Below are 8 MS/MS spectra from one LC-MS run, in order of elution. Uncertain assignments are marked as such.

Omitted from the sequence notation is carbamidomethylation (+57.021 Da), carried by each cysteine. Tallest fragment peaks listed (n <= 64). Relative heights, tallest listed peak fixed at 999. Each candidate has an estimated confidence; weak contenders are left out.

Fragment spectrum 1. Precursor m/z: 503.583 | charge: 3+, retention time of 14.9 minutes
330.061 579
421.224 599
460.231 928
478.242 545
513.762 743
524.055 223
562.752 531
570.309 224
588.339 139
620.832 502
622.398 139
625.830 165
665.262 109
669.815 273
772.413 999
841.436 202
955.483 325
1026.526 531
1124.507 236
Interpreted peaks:
  421.224 y(8)-H3PO4 2+
  478.242 y(9)-H3PO4 2+
  513.762 y(10)-H3PO4 2+
  562.752 y(10) 2+
  570.309 y(11)-H3PO4 2+
  588.339 y(5)
  620.832 y(12)-H3PO4 2+
  669.815 y(12) 2+
  772.413 y(7)
  841.436 y(8)-H3PO4
  955.483 y(9)-H3PO4
  1026.526 y(10)-H3PO4
  1124.507 y(10)
Match: AVTIANS[Phospho]PSKPSEK
Estimated confidence: near certain
Close rivals: none
PTMs: phosphorylation on S7
Calculated monoisotopic mass: 1507.7283 Da
From protein: Serum response factor-binding protein 1 (SRFBP1, Q8NEF9)
Taxon: Homo sapiens
Measured neutral mass: 1507.727 Da
Order not fixed by the main ion series: A1-V2, T3-I4, A5-S7, P8-S9, K10-K14

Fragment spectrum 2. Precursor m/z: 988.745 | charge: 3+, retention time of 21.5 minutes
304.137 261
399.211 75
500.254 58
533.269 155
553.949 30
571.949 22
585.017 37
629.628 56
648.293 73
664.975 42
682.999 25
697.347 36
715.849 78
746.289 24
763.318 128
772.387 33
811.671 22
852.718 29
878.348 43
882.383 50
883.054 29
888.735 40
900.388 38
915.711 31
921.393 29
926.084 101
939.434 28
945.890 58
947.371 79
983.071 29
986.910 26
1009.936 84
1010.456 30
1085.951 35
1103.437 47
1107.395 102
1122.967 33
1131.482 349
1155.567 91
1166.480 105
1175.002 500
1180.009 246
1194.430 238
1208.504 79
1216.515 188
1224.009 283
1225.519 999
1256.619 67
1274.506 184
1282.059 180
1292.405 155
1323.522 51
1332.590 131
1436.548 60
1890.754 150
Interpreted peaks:
  304.137 b(3)
  399.211 b(4)-H2O
  500.254 b(5)-H2O
  533.269 y(5)
  648.293 y(6)
  697.347 int PNKDLE
  715.849 b(14) 2+
  746.289 y(7)-NH3
  763.318 y(7)
  772.387 b(15) 2+
  878.348 y(8)
  945.890 y(17)-H3PO4 2+
  947.371 y(9)-H3PO4
  983.071 prec-NH3 3+
  1009.936 y(18)-H3PO4 2+
  1107.395 y(10)-H3PO4
  1131.482 y(21)-H3PO4 2+
  1175.002 y(22)-H3PO4 2+
  1194.430 y(11)-H3PO4
  1225.519 y(23)-H3PO4 2+
  1274.506 y(23) 2+
  1282.059 y(24)-H3PO4 2+
  1292.405 y(11)
  1332.590 y(25)-H3PO4 2+
  1436.548 y(13)-H3PO4
  1890.754 y(17)-H3PO4
Match: MATLTSGGEKPNKDLESCS[Phospho]DDDNQGSK
Estimated confidence: very likely
Close rivals: MATLTSGGEKPNKDLES[Phospho]CSDDDNQGSK [long shot]
PTMs: phosphorylation on S19
Calculated monoisotopic mass: 2963.2162 Da
From protein: G patch domain-containing protein 4 (GPATCH4, Q5T3I0)
Taxon: Homo sapiens
Measured neutral mass: 2963.213 Da
Order not fixed by the main ion series: M1-T3, T5-D14, S17-S19, N23-K27

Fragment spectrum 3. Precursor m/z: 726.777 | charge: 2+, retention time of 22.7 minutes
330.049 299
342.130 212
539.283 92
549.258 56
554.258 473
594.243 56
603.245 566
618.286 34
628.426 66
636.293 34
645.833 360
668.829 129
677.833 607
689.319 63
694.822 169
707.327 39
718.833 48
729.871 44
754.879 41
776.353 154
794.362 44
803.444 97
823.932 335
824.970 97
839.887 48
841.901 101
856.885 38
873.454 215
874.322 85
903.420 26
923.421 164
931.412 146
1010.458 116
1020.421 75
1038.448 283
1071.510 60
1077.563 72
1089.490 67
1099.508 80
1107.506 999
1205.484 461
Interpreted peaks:
  549.258 y(5)
  554.258 y(11)-H3PO4 2+
  594.243 y(11)-H2O 2+
  603.245 y(11) 2+
  618.286 y(6)-H2O
  636.293 y(6)
  689.319 y(7)-H2O
  707.327 y(7)
  776.353 y(8)-H3PO4
  874.322 y(8)
  923.421 y(9)-H3PO4
  1010.458 y(10)-H3PO4
  1107.506 y(11)-H3PO4
  1205.484 y(11)
Match: SCPSFS[Phospho]ASSEGTR
Estimated confidence: near certain
Close rivals: none
PTMs: phosphorylation on S6
Calculated monoisotopic mass: 1451.5388 Da
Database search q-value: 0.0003
From protein: Deoxycytidine kinase (DCK, P27707)
Taxon: Homo sapiens
Measured neutral mass: 1451.539 Da
Order not fixed by the main ion series: S1-C2, P3-F5, S9-R13

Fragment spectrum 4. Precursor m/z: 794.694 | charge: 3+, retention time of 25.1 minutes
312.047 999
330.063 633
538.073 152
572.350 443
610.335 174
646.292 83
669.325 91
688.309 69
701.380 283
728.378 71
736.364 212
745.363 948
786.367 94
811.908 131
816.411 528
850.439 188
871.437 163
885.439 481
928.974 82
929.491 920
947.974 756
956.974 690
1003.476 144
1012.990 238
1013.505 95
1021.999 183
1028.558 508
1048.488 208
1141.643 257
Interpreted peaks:
  701.380 y(6)
  816.411 y(7)
  850.439 y(15) 2+
  885.439 y(16)-NH3 2+
  929.491 y(8)
  956.974 y(18)-H3PO4 2+
  1028.558 y(9)
  1141.643 y(10)
Match: GNAEGS[Phospho]SDEEGKLVIDEPAKEK
Estimated confidence: toss-up
Close rivals: GNAEGSS[Phospho]DEEGKLVIDEPAKEK [toss-up]
From protein: Hepatoma-derived growth factor (HDGF, P51858)
Taxon: Homo sapiens
Measured neutral mass: 2381.060 Da

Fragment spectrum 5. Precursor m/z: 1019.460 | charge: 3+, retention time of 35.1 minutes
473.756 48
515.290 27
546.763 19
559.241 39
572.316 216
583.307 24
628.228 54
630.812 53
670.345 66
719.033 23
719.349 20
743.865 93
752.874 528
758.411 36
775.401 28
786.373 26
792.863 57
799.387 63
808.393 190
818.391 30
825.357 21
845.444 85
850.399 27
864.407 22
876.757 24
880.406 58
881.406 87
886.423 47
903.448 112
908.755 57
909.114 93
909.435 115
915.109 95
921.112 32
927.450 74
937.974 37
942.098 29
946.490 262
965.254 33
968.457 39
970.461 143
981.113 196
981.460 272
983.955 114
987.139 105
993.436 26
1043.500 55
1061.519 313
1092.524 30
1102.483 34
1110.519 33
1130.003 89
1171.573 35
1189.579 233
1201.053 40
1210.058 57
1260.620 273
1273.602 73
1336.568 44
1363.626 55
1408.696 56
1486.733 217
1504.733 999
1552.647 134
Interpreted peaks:
  473.756 y(9) 2+
  515.290 y(4)
  572.316 y(5)
  583.307 int PVKEE
  630.812 y(12) 2+
  670.345 b(6)
  743.865 y(14)-H2O 2+
  752.874 y(14) 2+
  758.411 y(7)
  799.387 b(7)
  808.393 y(15)-NH3 2+
  825.357 b(14) 2+
  845.444 y(8)
  886.423 b(8)
  937.974 y(17) 2+
  946.490 y(9)
  1043.500 y(10)-H2O
  1061.519 y(10)
  1171.573 y(11)-H2O
  1189.579 y(11)
  1260.620 y(12)
  1273.602 y(23)-H3PO4 2+
  1363.626 y(24)-NH3 2+
  1486.733 y(14)-H2O
  1504.733 y(14)
  1552.647 b(13)
Match: SEPVKEESS[Phospho]ELEQPFAQDTSSVGPDRK
Estimated confidence: likely
Close rivals: SEPVKEES[Phospho]SELEQPFAQDTSSVGPDRK [long shot]
Measured neutral mass: 3055.358 Da

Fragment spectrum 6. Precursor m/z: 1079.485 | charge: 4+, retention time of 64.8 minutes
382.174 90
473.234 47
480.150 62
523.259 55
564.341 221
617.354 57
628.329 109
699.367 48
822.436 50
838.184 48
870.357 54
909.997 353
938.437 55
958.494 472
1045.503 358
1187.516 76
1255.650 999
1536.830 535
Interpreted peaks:
  382.174 b(4)-H3PO4
  480.150 b(4)
  523.259 y(9) 2+
  617.354 y(5)
  628.329 y(11) 2+
  909.997 y(17) 2+
  958.494 y(8)
  1045.503 y(9)
  1255.650 y(11)
  1536.830 y(14)
Match: SS[Phospho]PQPPEGLTEM[Oxidation]EEEEEEEQDPGKPALPLSPEDLESLR
Estimated confidence: toss-up
Close rivals: S[Phospho]SPQPPEGLTEM[Oxidation]EEEEEEEQDPGKPALPLSPEDLESLR [long shot]
Measured neutral mass: 4313.911 Da

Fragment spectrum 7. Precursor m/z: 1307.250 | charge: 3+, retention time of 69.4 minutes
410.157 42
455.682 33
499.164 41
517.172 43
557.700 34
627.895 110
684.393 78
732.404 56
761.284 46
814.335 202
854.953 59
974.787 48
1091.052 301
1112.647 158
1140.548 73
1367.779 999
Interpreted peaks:
  684.393 y(13) 2+
  732.404 y(6)
  1091.052 y(21)-H3PO4 2+
  1112.647 y(10)
  1367.779 y(13)
Match: TFQQIQEEEDDDYPGSYS[Phospho]PQDPSAGPLLTEELIK
Estimated confidence: toss-up
Close rivals: TFQQIQEEEDDDYPGS[Phospho]YSPQDPSAGPLLTEELIK [long shot]
Measured neutral mass: 3918.728 Da

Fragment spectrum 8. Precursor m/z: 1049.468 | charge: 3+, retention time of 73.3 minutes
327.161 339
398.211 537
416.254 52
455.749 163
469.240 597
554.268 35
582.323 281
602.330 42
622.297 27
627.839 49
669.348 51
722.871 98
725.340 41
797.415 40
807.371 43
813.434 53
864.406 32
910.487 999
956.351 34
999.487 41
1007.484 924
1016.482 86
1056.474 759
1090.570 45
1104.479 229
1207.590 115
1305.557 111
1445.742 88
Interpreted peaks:
  327.161 b(4)
  398.211 b(5)
  416.254 y(4)
  455.749 y(9) 2+
  469.240 b(6)
  582.323 b(7)
  602.330 y(5)
  669.348 b(8)
  725.340 y(18)-H3PO4 2+
  797.415 b(10)
  813.434 y(8)
  910.487 y(9)
  1007.484 y(26)-H3PO4 2+
  1056.474 y(26) 2+
  1207.590 y(14)-H3PO4
  1305.557 y(14)
Match: [Acetyl]-AAAAAALSGAGT[Phospho]PPAGGGAGGGGAGGGGS[Phospho]PPGGWAVAR
Estimated confidence: very likely
Close rivals: none
PTMs: acetylation on the N-terminus, phosphorylation on T12 and phosphorylation on S29
Calculated monoisotopic mass: 3145.3768 Da
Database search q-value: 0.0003
From protein: Forkhead box protein K2 (FOXK2, Q01167)
Taxon: Homo sapiens
Measured neutral mass: 3145.382 Da
Order not fixed by the main ion series: A1-A4, G9-A10, G11-T12, P13-A24, G25-S29, P31-G33, A35-R38

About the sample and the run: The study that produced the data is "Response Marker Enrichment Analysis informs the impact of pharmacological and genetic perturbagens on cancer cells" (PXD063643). Source organism: Homo sapiens. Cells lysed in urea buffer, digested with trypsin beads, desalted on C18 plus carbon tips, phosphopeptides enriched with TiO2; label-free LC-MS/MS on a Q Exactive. Conditions of this sample: strain: P31/FUJ; material: acute myeloid leukaemia cell line cells; health: acute myeloid leukaemia; treatment: cytarabine; dose: 2 µM; time: 2 h; extract: phosphopeptide enrichment (TiO2). The peptides result from digestion with trypsin. Data acquired on Q Exactive.